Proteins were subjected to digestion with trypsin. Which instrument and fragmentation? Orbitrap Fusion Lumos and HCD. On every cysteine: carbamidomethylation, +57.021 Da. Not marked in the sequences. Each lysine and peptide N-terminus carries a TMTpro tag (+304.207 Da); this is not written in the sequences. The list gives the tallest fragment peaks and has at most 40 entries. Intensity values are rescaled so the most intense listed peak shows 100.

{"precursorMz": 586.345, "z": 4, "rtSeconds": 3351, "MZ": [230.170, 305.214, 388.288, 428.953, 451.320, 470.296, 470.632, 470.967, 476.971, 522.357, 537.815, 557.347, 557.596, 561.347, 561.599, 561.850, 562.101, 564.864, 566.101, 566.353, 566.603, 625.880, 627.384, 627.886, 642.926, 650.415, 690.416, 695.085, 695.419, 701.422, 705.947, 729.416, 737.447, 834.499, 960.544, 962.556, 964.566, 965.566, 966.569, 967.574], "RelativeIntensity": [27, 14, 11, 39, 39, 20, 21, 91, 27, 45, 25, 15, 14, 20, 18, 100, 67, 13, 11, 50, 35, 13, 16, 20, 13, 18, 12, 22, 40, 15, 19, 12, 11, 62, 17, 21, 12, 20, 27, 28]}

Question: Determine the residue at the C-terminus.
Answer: That is lysine (K).

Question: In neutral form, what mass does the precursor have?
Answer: Evaluating 4 × (m/z − 1.00728) gives 2341.351 Da.

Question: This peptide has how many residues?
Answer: 10 amino acid residues.

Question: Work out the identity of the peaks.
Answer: 451.320 [y1 +K], 522.357 [y2 +A], 650.415 [y3 +Q], 737.447 [y4 +S], 834.499 [y5 +P], 642.926 [b3 2+ +KKD], 428.953 [b3 3+], 960.544 [y7-H3PO4], 705.947 [b5-H3PO4 2+], 561.850 [precursor-H3PO4 4+], 305.214 [intact tag], 562.101 [precursor-H3PO4 4+ iso1]

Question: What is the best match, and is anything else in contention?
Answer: KKDGS[Phospho]PSQAK, 99%

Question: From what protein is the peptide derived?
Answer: Ribosome-binding protein 1 (Rrbp1, Q99PL5), residues 782 to 791.